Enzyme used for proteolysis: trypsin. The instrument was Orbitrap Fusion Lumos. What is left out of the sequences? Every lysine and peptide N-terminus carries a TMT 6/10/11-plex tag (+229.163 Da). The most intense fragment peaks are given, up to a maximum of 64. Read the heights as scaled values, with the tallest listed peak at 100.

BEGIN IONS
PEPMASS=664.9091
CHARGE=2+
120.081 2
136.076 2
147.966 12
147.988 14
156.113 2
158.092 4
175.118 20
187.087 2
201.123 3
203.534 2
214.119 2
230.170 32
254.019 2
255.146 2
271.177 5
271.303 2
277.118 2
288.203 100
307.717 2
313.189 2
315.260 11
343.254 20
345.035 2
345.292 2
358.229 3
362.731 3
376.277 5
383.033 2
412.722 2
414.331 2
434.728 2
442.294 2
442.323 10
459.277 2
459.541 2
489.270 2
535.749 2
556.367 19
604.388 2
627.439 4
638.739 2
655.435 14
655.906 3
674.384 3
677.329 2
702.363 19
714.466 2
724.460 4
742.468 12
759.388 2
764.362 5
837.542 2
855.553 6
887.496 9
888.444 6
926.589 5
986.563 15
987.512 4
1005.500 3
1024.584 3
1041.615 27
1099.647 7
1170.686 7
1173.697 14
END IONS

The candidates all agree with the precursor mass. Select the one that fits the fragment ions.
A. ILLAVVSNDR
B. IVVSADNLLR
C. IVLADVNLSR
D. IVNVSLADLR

Choice D (IVNVSLADLR). Per candidate, the matched b and y ions number 3 for A, 7 for B, 6 for C and 13 for D.

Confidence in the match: 0.99
Ion assignments:
y1-NH3	158.092
y1	175.118
internal SL	201.123
internal VN	214.119
cleaved tag	230.170
y2-NH3	271.177
y2	288.203
internal VNV	313.189
a1	315.260
b1	343.254
a2	414.331
b2	442.323
b3	556.367
a4	627.439
b4	655.435
precursor-H2O++	655.906
y6	674.384
b5-H2O	724.460
b5	742.468
b6-H2O	837.542
b6	855.553
y8	887.496
b7	926.589
y9	986.563
b8-NH3	1024.584
b8	1041.615